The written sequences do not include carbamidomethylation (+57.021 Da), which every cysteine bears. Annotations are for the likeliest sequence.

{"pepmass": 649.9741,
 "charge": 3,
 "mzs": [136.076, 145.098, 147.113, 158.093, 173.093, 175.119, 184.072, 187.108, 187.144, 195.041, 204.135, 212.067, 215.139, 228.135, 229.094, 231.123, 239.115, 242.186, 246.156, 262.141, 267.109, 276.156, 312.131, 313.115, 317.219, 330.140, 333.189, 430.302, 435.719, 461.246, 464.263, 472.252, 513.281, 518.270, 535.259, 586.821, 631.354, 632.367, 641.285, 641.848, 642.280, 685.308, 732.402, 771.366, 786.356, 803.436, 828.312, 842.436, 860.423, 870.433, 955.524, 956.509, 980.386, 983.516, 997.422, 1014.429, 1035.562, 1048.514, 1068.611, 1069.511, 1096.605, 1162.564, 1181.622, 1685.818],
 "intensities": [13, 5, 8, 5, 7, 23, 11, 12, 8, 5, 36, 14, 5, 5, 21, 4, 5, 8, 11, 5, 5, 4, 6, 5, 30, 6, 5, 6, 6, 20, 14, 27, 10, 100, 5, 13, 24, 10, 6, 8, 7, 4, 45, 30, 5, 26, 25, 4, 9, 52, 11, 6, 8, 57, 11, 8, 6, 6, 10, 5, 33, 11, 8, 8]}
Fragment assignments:
175.119 → y_1
333.189 → y_3
461.246 → y_5
518.270 → y_6
631.354 → y_7
732.402 → y_8
803.436 → y_9
1048.514 → y_11
1162.564 → y_12
860.423 → y_17^2
229.094 → b_2
330.140 → b_3
786.356 → b_7
1014.429 → b_9
158.093 → y_1-17
212.067 → b_2-17
312.131 → b_3-18
313.115 → b_3-17
997.422 → b_9-17
228.135 → internal LGG
First choice: NNTFATHNNMATLGGATGR - 0.99
Modified residues: none
Monoisotopic mass: 1946.9017 Da
Matched intensity: 39%
Backbone bonds with an ion: 12 of 18
From protein: Replication protein A subunit (SMACR_03113, A0A8S9A2D6)
Measured neutral mass: 1946.900 Da
Residues the ladder does not order: F4-H7, G15-A16, T17-G18

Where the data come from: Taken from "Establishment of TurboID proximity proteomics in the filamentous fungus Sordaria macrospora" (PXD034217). Origin (species): Sordaria macrospora. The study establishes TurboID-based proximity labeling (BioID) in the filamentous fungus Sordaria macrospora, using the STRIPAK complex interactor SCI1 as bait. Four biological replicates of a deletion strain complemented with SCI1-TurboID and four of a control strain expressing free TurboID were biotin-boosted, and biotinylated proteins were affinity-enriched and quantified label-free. Sample details: material: mycelium; medium: Sordaria Westergaard's medium with 50 nM biotin and 40 mg/L arginine; time: 4 days growth; treatment: biotin boost 10 µM, 30 min; extract: biotin affinity purification (Strep-Tactin). Peptides were produced with trypsin as the protease. The instrument in this experiment was Q Exactive HF. Where isotope peaks gave a fragment's charge, it was converted to its singly charged m/z.